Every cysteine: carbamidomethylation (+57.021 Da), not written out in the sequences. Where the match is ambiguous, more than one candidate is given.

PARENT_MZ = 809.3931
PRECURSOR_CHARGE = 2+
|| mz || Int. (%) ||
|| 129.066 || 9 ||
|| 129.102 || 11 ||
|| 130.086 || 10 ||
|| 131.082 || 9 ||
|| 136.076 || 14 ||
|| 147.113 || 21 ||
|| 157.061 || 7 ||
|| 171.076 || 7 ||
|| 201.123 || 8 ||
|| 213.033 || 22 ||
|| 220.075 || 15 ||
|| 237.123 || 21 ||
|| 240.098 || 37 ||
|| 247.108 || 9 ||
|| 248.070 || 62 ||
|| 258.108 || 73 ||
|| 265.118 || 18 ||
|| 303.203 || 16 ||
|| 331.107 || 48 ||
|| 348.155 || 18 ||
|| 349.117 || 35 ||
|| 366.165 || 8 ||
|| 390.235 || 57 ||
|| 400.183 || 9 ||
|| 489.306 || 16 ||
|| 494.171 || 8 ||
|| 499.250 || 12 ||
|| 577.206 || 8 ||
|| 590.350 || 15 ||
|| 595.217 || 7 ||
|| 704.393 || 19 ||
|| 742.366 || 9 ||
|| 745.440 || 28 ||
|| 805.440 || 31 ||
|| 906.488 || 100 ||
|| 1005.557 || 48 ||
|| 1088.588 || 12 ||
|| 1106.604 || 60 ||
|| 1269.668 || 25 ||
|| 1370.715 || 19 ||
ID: SCTYTVTTNTVSGVK
P(correct): 99%
Chemical formula: C67H112N18O26S; Share of listed intensity explained: 76%; Backbone bonds with an ion: 12 of 14; Source protein: Mitochondrial import receptor subunit TOM22 homolog (LOC118269313, A0A9R0E2J2); Position in protein: 101-115; Protein's organism: Spodoptera frugiperda; Precursor neutral mass: 1616.772 Da; Residues the ladder does not order: S1-C2, G13-V14
Ions assigned: 129.10 (y_1-H2O); 130.09 (y_1-NH3); 136.08 (imm. Y); 147.11 (y_1); 201.12 (internal TV); 220.08 (a_2); 237.12 (internal TY-CO); 247.11 (internal TY-H2O); 248.07 (b_2); 265.12 (internal TY); 303.20 (y_3); 331.11 (b_3-H2O); 348.16 (internal TYT-H2O); 349.12 (b_3); 366.17 (internal TYT); 390.24 (y_4); 489.31 (y_5); 494.17 (b_4-H2O); 590.35 (y_6); 595.22 (b_5-H2O); 704.39 (y_7); 805.44 (y_8); 906.49 (y_9); 1005.56 (y_10); 1088.59 (y_11-H2O); 1106.60 (y_11); 1269.67 (y_12); 1370.72 (y_13)

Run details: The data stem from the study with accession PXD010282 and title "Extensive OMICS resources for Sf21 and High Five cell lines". Species in the dataset: Spodoptera frugiperda and Trichoplusia ni. The sample: strain: Sf21; material: cells; extract: tryptic peptides, high pH reversed-phase prefractionated; method: MaxQuant Andromeda peak list, HCD FTMS. The digesting enzyme was trypsin. Fragments with a clear isotope pattern were recalculated as singly charged ions.